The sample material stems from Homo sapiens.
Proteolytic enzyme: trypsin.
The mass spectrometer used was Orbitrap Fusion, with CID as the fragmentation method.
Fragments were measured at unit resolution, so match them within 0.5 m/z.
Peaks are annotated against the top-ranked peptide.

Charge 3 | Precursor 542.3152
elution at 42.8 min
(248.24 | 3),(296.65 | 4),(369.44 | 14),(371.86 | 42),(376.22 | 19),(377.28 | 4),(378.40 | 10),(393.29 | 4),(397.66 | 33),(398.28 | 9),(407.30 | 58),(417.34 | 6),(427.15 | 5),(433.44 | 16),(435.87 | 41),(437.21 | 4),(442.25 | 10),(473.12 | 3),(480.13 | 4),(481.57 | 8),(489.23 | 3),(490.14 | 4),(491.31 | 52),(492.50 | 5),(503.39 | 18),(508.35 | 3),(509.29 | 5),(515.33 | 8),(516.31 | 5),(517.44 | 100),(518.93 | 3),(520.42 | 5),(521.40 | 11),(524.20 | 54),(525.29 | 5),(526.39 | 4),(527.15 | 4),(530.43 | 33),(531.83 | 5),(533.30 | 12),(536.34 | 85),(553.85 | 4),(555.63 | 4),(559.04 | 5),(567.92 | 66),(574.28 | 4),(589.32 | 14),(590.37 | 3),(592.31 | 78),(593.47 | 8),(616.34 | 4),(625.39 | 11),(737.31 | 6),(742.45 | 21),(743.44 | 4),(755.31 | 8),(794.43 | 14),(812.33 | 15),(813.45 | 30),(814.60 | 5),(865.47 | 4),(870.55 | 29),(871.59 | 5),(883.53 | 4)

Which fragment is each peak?
m/z 376.22: y(1)
m/z 491.31: y(2)
m/z 592.31: y(3)
m/z 296.65: y(3)++
m/z 755.31: y(4)
m/z 378.40: y(4)++
m/z 812.33: y(5)
m/z 883.53: y(6)
m/z 442.25: y(6)++
m/z 515.33: b(3)
m/z 742.45: b(5)
m/z 371.86: b(5)++
m/z 813.45: b(6)
m/z 870.55: b(7)
m/z 435.87: b(7)++
m/z 517.44: b(8)++
m/z 567.92: b(9)++
m/z 625.39: b(10)++
m/z 574.28: y(3)-H2O
m/z 794.43: y(5)-H2O
m/z 865.47: y(6)-H2O
m/z 433.44: y(6)-H2O++
m/z 536.34: prec-H2O+++
m/z 377.28: y(1) isotope
m/z 492.50: y(2) isotope
m/z 593.47: y(3) isotope
m/z 743.44: b(5) isotope
m/z 814.60: b(6) isotope
m/z 871.59: b(7) isotope

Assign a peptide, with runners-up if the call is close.
(+229.16)-TAIGK(+42.01)AGYTDK(+229.16) [confident]

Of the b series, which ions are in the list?
b3, b5, b6, b7, b8, b9 and b10.

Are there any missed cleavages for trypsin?
Missed sites: 0.

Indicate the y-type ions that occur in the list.
y1, y2, y3, y4, y5 and y6.